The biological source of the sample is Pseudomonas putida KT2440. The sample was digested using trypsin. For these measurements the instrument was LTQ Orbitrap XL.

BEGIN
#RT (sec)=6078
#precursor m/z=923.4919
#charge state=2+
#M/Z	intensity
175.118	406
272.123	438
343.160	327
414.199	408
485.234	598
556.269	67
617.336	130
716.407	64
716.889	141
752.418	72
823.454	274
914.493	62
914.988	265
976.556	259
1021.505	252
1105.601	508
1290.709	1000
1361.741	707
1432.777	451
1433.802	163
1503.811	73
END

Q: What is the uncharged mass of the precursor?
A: 1844.969 Da, calculated as (m/z − 1.00728) × 2.

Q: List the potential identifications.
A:
- AEAAAAAGKEFLVENAKR [confident, 99%]

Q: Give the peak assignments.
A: 1290.709 (y11) | 1361.741 (y12) | 485.234 (b6) | 1105.601 (y9) | 1432.777 (y13) | 272.123 (b3) | 414.199 (b5) | 175.118 (y1) | 343.160 (b4) | 823.454 (y16^2+) | 914.988 (parent-17^2+) | 976.556 (y8) | 716.889 (y13^2+) | 617.336 (y5) | 1503.811 (y14) | 752.418 (y14^2+) | 556.269 (b7) | 716.407 (y6) | 914.493 (parent-18^2+)

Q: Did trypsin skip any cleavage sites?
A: 2, located after K9 and K17.